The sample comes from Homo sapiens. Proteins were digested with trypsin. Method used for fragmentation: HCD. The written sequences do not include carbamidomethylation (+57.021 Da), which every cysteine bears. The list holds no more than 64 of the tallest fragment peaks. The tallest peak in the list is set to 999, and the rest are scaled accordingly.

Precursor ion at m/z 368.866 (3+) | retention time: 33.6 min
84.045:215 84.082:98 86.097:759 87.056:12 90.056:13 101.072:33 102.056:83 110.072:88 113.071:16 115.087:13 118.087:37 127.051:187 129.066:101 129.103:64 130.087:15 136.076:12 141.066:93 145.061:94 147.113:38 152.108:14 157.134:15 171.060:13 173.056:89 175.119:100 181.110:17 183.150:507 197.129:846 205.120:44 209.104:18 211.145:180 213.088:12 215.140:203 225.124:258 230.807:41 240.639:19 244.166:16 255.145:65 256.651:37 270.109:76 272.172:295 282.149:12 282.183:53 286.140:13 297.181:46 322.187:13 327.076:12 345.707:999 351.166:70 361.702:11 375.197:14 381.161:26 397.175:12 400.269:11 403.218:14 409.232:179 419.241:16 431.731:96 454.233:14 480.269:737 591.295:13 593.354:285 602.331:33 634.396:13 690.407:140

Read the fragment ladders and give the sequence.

Neutral mass 1103.576 Da (precursor m/z 368.866, 3+).

y ladder, starting at 19.018 for water plus a proton, read from the C-terminus:
y1 175.119: +156.101 = R
y2 272.172: +97.053 = P
y3 409.232: +137.060 = H
y4 480.269: +71.037 = A
y5 593.354: +113.085 = L/I
y6 690.407: +97.053 = P
From the last y ion to the intact peptide (MH+): 414.18 = a gap (residues unknown)

Result: [414.18 Da]PLAHPR, incomplete where a mass is shown. L is written for L/I.

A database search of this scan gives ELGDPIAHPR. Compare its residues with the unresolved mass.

ELGD accounts for the 414.18 gap (calc. 414.175).
Total: 1103.572 Da calculated, 1103.576 Da from the precursor.

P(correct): 99%
Interpreted peaks:
- 84.045: imm E-H2O
- 86.097: imm L/I
- 102.056: a1
- 110.072: imm H
- 145.061: int. GD-CO
- 173.056: int. GD
- 175.119: y1
- 181.110: int. AH-CO
- 183.150: int. PI-CO
- 205.120: y3²⁺
- 209.104: int. AH
- 211.145: int. PI
- 213.088: int. DP
- 215.140: a2
- 225.124: b2-H2O
- 240.639: y4²⁺
- 255.145: y2-NH3
- 270.109: int. GDP
- 272.172: y2
- 282.183: int. PIA
- 286.140: int. LGD
- 297.181: y5²⁺
- 322.187: int. IAH
- 345.707: y6²⁺
- 397.175: b4-H2O
- 403.218: y7²⁺
- 409.232: y3
- 419.241: int. PIAH
- 431.731: y8²⁺
- 480.269: y4
- 593.354: y5
- 690.407: y6